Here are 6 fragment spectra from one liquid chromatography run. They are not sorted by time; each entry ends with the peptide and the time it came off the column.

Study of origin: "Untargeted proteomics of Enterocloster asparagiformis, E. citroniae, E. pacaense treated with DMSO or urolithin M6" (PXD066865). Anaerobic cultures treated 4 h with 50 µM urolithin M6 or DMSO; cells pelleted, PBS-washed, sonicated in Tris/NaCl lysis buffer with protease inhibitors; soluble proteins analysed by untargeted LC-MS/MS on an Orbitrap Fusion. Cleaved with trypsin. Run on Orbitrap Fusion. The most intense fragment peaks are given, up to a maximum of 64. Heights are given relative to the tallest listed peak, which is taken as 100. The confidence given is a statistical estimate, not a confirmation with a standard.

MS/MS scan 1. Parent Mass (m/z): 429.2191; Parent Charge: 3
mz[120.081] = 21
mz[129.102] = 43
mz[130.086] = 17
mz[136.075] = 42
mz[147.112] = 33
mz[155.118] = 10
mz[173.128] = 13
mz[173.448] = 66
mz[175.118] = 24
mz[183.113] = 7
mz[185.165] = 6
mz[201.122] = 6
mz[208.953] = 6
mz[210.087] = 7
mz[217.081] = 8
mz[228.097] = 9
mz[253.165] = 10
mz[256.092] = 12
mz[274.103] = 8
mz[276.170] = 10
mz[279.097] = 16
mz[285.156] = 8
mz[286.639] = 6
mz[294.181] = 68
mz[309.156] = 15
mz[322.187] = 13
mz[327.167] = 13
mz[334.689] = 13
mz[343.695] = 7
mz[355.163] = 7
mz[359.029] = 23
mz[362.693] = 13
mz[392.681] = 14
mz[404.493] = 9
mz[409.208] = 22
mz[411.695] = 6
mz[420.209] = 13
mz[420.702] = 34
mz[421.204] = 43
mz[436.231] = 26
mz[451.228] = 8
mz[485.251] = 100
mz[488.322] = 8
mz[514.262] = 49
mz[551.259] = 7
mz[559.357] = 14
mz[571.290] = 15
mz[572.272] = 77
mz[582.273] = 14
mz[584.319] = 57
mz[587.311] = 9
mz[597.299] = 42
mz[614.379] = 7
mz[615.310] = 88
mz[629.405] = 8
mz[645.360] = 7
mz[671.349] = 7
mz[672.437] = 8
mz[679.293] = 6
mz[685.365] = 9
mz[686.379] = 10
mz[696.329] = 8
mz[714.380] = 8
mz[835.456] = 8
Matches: {"LREDTVYDFK": 0.99}
Peak labels: 120.081 imm. F; 129.102 y1-H2O; 130.086 y1-NH3; 136.075 imm. Y; 147.112 y1; 253.165 b2-NH3; 276.170 y2-H2O; 286.639 y4++; 294.181 y2; 327.167 y5-H2O++; 409.208 y3; 514.262 b4; 572.272 y4; 587.311 a5; 597.299 b5-H2O; 615.310 b5; 686.379 a6; 714.380 b6
Probable second peptide in the scan: DGTVYFR, 2+, precursor 429.21. Ions: 175.118 y1; 274.103 b3; 322.187 y2; 485.251 y3; 584.319 y4; 685.365 y5
Eluted at 68.5 min

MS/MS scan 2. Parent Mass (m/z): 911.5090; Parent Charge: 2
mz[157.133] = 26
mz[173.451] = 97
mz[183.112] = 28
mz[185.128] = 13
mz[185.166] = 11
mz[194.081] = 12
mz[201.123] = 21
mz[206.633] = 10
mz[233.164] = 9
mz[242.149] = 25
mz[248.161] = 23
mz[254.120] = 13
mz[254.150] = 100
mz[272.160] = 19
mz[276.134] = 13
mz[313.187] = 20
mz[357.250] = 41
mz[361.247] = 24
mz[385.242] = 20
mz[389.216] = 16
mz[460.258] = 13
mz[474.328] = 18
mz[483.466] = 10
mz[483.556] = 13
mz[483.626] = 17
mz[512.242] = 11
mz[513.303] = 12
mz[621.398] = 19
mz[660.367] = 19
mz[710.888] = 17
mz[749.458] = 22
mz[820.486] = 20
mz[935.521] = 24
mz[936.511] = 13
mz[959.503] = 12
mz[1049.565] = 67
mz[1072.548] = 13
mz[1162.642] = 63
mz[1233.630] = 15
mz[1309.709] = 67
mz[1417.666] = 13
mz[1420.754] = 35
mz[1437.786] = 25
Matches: {"VTAIQFLNDAGAFLITK": 0.99}
Peak labels: 157.133 AI-CO internal; 183.112 b2-H2O; 185.128 AI internal; 201.123 b2; 242.149 IQ internal; 248.161 y2; 254.150 b3-H2O; 272.160 b3; 276.134 QF internal; 313.187 AIQ internal; 357.250 a4; 361.247 y3; 385.242 b4; 389.216 IQF internal; 460.258 AIQF internal; 474.328 y4; 513.303 b5; 621.398 y5; 660.367 b6; 710.888 y13-NH3++; 749.458 y7; 820.486 y8; 935.521 y9; 1049.565 y10; 1162.642 y11; 1309.709 y12; 1420.754 y13-NH3; 1437.786 y13
Eluted at 156.3 min

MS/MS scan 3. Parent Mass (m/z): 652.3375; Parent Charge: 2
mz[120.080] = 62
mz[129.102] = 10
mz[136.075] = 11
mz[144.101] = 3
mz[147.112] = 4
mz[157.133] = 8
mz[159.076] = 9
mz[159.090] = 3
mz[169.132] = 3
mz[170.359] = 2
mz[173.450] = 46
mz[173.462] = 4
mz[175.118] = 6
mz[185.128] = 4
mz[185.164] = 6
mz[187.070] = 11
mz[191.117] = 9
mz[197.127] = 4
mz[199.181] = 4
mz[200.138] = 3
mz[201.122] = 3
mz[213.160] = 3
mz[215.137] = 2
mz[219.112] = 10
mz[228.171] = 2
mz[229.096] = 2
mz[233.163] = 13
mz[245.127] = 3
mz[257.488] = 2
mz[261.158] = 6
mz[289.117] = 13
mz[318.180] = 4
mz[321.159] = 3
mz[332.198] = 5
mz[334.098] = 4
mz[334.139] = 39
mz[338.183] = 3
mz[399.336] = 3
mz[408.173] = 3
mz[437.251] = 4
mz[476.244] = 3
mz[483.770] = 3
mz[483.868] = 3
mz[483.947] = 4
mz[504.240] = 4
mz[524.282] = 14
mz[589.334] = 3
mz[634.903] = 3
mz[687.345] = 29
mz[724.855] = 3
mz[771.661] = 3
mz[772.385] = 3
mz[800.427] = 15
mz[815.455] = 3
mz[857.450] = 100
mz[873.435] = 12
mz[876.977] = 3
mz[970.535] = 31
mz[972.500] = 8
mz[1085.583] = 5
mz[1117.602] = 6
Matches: {"DAFLGLYSVYR": 0.99}
Peak labels: 120.080 imm. F; 136.075 imm. Y; 159.076 a2; 175.118 y1; 187.070 b2; 191.117 AF-CO internal; 219.112 AF internal; 233.163 FL-CO internal; 261.158 FL internal; 318.180 FLG internal; 321.159 y2-NH3; 332.198 AFL internal; 334.139 b3; 338.183 y2; 437.251 y3; 504.240 b5; 524.282 y4; 687.345 y5; 800.427 y6; 857.450 y7; 970.535 y8; 1117.602 y9
Eluted at 126.2 min

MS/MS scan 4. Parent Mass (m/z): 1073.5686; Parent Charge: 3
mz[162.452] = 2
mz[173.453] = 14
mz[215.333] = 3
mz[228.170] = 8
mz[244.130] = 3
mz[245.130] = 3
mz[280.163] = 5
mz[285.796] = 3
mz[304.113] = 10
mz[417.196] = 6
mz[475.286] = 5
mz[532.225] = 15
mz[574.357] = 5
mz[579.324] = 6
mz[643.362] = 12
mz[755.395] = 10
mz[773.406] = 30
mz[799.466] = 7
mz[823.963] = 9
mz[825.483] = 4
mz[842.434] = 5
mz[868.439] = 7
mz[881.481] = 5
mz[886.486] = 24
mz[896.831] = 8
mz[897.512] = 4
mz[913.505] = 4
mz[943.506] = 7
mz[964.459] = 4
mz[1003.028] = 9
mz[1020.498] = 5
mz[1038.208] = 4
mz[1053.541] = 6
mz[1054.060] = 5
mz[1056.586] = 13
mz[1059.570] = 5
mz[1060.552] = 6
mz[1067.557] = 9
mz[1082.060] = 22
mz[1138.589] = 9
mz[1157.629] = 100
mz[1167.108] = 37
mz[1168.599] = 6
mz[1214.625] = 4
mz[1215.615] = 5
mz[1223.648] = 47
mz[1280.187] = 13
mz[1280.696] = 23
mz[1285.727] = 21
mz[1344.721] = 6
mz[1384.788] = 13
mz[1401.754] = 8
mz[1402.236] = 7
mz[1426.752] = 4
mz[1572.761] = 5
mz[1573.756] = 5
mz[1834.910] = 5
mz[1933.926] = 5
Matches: {"STDLDKILGLGTGADDYVVKPFNPLELTAR": 0.99}
Peak labels: 228.170 VK internal; 244.130 DK internal; 304.113 b3; 417.196 b4; 532.225 b5; 579.324 y10++; 643.362 y11++; 755.395 b7-H2O; 773.406 b7; 799.466 y7; 823.963 y14++; 881.481 y15++; 886.486 b8; 913.505 y8; 943.506 b9; 1003.028 y18++; 1053.541 y19++; 1056.586 b10; 1067.557 prec-H2O+++; 1082.060 y20++; 1138.589 y21++; 1157.629 y10; 1167.108 y22++; 1214.625 y23-H2O++; 1223.648 y23++; 1280.187 y24++; 1280.696 y24++ isotope; 1285.727 y11; 1384.788 y12; 1401.754 y26++; 1572.761 b16; 1573.756 b16 isotope; 1834.910 b18
Eluted at 145.0 min

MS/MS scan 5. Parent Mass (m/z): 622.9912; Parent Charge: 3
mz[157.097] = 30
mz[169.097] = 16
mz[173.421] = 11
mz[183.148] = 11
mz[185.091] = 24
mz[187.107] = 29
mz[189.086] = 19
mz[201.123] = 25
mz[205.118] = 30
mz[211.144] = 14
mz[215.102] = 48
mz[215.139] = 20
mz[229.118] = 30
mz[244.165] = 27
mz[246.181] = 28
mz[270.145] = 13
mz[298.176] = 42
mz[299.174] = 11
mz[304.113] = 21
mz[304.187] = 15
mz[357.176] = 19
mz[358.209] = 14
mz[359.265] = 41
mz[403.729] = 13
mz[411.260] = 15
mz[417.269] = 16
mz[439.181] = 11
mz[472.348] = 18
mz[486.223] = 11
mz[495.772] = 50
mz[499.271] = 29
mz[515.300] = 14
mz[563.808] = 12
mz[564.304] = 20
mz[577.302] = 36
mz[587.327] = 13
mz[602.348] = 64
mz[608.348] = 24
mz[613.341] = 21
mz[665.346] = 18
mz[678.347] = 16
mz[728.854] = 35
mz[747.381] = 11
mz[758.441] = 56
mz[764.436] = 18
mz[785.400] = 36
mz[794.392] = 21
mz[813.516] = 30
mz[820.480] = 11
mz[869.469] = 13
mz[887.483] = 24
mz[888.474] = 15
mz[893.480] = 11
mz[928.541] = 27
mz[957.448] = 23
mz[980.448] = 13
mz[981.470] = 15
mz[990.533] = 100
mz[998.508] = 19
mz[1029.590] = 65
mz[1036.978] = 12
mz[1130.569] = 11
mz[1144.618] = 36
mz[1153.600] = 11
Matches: {"SPILTSDYPEGVHLNPK": 0.99}
Peak labels: 157.097 a2; 185.091 b2; 244.165 y2; 298.176 b3; 304.113 TSD internal; 358.209 y3; 411.260 b4; 495.772 y9++; 577.302 y10++; 608.348 y5; 728.854 y13++; 764.436 y7; 785.400 y14++; 893.480 y8; 990.533 y9; 1153.600 y10
Probable second peptide in the scan: VDTDNNLILVK, 2+, precursor 622.35. Ions: 215.102 b2; 246.181 y2; 359.265 y3; 472.348 y4; 813.516 y7; 928.541 y8; 998.508 b9; 1029.590 y9; 1144.618 y10
Eluted at 85.7 min

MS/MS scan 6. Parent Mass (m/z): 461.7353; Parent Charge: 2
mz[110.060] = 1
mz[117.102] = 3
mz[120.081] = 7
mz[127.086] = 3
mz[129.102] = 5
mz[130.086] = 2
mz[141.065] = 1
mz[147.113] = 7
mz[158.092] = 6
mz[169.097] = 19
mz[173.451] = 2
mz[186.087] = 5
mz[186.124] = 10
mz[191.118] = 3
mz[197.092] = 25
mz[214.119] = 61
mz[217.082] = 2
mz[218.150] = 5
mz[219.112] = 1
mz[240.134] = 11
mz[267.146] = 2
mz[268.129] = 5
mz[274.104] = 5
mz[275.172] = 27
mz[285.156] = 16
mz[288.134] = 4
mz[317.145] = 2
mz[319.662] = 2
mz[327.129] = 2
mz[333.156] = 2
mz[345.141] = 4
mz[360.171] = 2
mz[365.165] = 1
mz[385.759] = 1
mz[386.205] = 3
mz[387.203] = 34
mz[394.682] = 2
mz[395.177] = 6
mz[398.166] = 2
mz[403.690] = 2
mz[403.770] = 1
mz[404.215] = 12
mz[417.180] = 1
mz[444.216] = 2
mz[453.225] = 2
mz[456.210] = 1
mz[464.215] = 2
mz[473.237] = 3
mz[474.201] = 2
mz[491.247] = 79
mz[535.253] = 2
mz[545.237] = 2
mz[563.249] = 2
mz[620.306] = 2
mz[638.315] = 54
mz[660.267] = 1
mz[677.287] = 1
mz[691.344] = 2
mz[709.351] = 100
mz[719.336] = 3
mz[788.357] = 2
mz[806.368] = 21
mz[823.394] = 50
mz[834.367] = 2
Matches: {"VNAFSEGAK": 0.99}
Peak labels: 120.081 imm. F; 129.102 y1-H2O; 130.086 y1-NH3; 147.113 y1; 158.092 NA-CO internal; 186.087 NA internal; 186.124 a2; 191.118 AF-CO internal; 197.092 b2-NH3; 214.119 b2; 217.082 SE internal; 218.150 y2; 219.112 AF internal; 267.146 b3-H2O; 268.129 b3-NH3; 274.104 SEG internal; 275.172 y3; 285.156 b3; 319.662 y6++; 333.156 NAF internal; 345.141 SEGA internal; 386.205 y4-H2O; 403.690 y8-NH3++; 404.215 y4; 453.225 prec-NH3++; 473.237 y5-H2O; 491.247 y5; 620.306 y6-H2O; 638.315 y6; 691.344 y7-H2O; 709.351 y7; 806.368 y8-NH3; 823.394 y8
Eluted at 43.0 min